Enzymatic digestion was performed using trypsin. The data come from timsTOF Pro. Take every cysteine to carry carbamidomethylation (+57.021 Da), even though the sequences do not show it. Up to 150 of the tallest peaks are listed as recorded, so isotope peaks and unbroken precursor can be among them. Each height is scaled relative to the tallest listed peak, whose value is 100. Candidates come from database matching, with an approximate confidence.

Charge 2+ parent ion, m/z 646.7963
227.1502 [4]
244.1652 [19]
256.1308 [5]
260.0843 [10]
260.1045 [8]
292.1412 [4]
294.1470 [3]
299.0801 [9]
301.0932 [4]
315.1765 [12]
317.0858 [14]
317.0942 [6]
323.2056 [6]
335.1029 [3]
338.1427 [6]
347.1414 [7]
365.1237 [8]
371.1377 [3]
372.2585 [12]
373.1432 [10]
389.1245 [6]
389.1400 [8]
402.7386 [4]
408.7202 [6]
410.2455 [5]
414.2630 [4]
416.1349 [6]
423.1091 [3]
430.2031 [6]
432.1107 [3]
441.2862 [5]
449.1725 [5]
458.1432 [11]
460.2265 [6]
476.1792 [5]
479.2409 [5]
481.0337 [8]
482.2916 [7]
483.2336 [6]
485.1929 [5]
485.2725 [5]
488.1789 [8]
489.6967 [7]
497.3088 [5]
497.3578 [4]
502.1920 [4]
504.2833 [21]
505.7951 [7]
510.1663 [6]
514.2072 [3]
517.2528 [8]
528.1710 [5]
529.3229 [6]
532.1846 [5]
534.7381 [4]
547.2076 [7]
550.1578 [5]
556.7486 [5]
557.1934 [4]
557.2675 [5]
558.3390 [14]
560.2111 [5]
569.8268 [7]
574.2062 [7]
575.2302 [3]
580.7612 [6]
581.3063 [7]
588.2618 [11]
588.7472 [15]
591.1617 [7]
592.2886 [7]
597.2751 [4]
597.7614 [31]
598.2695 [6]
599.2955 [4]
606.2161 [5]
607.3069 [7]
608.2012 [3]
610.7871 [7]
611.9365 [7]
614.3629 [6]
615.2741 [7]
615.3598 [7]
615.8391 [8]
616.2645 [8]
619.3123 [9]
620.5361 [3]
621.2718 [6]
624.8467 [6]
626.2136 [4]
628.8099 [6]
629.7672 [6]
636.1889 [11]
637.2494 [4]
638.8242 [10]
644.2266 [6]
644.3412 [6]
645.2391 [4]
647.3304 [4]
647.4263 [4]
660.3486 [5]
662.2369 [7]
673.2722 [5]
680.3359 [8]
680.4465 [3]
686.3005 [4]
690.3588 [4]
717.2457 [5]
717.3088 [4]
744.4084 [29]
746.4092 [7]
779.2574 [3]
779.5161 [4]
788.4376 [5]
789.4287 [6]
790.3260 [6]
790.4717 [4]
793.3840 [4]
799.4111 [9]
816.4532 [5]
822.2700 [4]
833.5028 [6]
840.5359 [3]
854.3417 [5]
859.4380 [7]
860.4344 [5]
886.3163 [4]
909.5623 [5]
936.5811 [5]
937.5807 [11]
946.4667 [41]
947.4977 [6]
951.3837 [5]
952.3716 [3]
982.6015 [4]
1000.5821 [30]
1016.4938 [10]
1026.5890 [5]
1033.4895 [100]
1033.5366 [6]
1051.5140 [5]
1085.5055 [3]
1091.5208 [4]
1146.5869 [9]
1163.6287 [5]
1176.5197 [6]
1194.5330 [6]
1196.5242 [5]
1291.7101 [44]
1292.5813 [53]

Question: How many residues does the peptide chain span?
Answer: The peptide has 11 residues.

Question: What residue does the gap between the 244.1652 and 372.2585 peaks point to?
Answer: Observed difference: 128.0933. Matching residue: lysine (K). Residue mass: 128.0950.

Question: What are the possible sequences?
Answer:
#1 VCSSDGEWKPK	0.99

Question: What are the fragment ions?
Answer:
y9 1033.49
y8 946.47
y6 744.41
y2 244.17
y10-NH3^2+ 588.75
y4 558.34
y3 372.26
y10-H2O^2+ 588.26
b2 260.10
internal-DGEW 488.18
y9^2+ 517.25
b3 347.14
y7 859.44
y10-NH3 1176.52
b6 606.22
b7-H2O 717.25
y7 isotope 860.43
y10^2+ 597.28
internal-CSS 335.10

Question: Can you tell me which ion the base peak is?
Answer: m/z: 1033.4895 | Ion: y9 | Description: the last 9 residues (SSDGEWKPK), charge 1+

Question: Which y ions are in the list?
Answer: y2, y3, y4, y6, y7, y8, y9 and y10.

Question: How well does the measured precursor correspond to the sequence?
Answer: The error is -6.7 ppm relative to the theoretical m/z of 646.8006.